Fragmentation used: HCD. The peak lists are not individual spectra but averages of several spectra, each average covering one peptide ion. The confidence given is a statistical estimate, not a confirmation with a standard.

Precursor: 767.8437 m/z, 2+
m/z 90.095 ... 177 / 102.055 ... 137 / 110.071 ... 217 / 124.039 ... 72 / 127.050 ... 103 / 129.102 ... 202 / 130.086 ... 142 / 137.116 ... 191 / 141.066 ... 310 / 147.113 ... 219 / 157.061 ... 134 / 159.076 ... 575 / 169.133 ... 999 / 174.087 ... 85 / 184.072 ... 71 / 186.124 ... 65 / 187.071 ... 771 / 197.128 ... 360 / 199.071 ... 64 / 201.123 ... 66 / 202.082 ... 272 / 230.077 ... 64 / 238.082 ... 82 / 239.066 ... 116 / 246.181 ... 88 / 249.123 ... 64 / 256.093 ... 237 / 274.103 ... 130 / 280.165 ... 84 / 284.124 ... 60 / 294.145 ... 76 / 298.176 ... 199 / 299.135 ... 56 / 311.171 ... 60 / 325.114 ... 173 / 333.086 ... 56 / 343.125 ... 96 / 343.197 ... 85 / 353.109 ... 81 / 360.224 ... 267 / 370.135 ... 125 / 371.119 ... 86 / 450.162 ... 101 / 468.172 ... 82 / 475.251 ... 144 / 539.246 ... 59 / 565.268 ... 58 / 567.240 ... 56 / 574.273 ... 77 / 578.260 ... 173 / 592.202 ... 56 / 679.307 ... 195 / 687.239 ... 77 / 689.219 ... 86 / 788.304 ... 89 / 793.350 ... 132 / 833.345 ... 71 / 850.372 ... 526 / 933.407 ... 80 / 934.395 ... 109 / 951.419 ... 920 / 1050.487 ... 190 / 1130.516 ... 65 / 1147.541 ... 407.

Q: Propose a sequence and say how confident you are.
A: GESNPVTGNTCDNVK
Probability correct: 99%

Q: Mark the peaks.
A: 102.06 E immonium | 129.10 y1-H2O | 130.09 y1-NH3 | 147.11 y1 | 159.08 a2 | 169.13 PV-CO internal | 174.09 SN-CO internal | 184.07 SN-H2O internal | 187.07 b2 | 197.13 PV internal | 201.12 VT internal | 202.08 SN internal | 230.08 DN internal | 246.18 y2 | 256.09 b3-H2O | 274.10 b3 | 280.17 PVT-H2O internal | 298.18 PVT internal | 299.14 SNP internal | 311.17 NPV internal | 333.09 CDN internal | 343.20 y3-NH3 | 360.22 y3 | 370.14 b4-H2O | 371.12 b4-NH3 | 468.17 b5-NH3 | 475.25 y4 | 565.27 y11-H2O 2+ | 567.24 b6-NH3 | 574.27 y11 2+ | 578.26 y5 | 679.31 y6 | 793.35 y7 | 833.35 y8-NH3 | 850.37 y8 | 933.41 y9-H2O | 934.40 y9-NH3 | 951.42 y9 | 1050.49 y10 | 1130.52 y11-NH3 | 1147.54 y11